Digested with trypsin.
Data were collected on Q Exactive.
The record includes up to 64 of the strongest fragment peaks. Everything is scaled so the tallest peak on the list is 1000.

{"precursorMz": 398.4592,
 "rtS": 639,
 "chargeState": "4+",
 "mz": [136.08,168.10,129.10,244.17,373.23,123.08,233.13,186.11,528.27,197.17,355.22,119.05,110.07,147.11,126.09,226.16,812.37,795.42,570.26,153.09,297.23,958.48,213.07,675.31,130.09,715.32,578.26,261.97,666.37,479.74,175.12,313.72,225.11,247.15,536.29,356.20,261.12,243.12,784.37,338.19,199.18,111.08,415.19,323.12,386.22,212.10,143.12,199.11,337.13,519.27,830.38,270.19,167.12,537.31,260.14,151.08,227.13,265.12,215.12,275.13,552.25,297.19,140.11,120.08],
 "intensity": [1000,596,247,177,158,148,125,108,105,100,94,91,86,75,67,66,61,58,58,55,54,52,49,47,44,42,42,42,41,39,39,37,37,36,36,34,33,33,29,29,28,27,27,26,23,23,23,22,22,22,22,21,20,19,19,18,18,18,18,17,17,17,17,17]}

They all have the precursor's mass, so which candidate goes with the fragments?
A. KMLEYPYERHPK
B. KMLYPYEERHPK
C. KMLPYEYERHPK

Answer: B
Matches among the b and y ions: 5 for A, 10 for B and 7 for C.

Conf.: 99%
Interpreted peaks: 110.07: immonium H, 129.10: y1-H2O, 130.09: y1-NH3, 136.08: immonium Y, 147.11: y1, 226.16: y2-H2O, 233.13: internal-YP-CO, 243.12: b2-NH3, 244.17: y2, 260.14: b2, 261.12: internal-YP, 355.22: b3-H2O, 356.20: b3-NH3, 373.23: b3, 415.19: internal-EER, 479.74: y7++, 519.27: b4-NH3, 528.27: y8++, 536.29: b4, 552.25: internal-EERH, 578.26: internal-YEER, 666.37: y5, 675.31: internal-PYEER, 795.42: y6, 812.37: internal-PYEERH, 958.48: y7